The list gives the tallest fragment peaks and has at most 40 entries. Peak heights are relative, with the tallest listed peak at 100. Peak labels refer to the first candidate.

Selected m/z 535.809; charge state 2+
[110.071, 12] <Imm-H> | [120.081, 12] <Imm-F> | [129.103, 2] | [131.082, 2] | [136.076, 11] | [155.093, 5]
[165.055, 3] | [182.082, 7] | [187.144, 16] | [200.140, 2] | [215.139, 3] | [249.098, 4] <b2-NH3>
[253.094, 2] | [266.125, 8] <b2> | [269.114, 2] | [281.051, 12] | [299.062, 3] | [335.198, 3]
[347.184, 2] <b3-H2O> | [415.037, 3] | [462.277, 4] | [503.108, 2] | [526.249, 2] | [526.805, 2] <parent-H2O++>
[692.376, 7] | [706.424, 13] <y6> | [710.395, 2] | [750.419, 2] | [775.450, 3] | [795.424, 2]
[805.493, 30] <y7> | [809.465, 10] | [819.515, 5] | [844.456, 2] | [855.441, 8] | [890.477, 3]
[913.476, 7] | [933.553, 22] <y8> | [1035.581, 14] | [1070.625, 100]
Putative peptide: HQVSLLARF (90%)
PTMs: none; Chemical formula: C49H79N15O12; Theoretical neutral mass: 1069.6033 Da; Explained intensity: 29%; Organism: Homo sapiens
Further peaks fit a co-eluting peptide: SAYARLIDY/2 at m/z 536.28, with y1 182.08, y6 750.42, b7 775.45, b8 890.48, y7 913.48

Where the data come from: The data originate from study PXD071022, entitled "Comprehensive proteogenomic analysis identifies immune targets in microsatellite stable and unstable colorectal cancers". This sample is of Homo sapiens origin. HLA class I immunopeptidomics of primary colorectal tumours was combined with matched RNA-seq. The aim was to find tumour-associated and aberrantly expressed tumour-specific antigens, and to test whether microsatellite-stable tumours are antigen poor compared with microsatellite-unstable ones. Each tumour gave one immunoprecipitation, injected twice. The sample: material: primary tumor tissue (colon); clinical group: colorectal adenocarcinoma; extract: HLA class I peptides (W6/32 immunoprecipitation). Sample preparation did not include digestion with a protease. Acquisition instrument: Orbitrap Ascend.